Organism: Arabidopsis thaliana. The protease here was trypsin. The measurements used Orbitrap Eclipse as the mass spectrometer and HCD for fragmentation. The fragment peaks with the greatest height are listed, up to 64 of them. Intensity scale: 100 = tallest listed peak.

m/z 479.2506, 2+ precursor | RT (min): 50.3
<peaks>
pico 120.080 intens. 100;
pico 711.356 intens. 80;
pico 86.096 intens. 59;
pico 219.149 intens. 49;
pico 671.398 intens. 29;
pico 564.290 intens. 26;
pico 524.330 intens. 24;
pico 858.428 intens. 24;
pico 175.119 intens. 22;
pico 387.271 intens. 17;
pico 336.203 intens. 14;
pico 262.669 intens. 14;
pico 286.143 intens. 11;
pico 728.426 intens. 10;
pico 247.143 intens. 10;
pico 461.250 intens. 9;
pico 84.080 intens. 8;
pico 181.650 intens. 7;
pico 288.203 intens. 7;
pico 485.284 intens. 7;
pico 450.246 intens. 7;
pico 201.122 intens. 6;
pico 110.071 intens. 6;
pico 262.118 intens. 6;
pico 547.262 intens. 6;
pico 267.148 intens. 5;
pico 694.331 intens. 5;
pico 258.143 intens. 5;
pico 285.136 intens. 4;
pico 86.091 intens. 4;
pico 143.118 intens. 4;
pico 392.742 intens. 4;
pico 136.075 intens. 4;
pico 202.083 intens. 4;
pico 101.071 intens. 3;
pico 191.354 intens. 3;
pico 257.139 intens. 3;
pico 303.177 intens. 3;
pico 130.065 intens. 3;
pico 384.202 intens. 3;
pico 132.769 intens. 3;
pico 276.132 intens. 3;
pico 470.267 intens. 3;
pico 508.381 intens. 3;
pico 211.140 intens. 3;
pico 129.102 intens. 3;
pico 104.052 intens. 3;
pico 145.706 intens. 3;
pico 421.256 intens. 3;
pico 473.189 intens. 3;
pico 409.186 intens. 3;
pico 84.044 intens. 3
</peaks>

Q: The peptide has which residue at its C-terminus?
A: Residue: arginine (R).

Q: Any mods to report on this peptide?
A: The answer is no.

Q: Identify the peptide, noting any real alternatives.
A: VFFNFQR - firm

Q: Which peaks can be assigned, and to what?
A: imm Q-NH3 (84.044); imm Q (101.071); imm F (120.080); y1 (175.119); a2 (219.149); b2 (247.143); int(FN) (262.118); int(FQ) (276.132); y2 (303.177); int(FFN) (409.186); y3 (450.246); y4-NH3 (547.262); y4 (564.290); y5-NH3 (694.331); y5 (711.356); y6 (858.428)

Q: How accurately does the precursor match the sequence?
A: Taking 479.2507 as the calculated m/z, the error equals -0.2 ppm.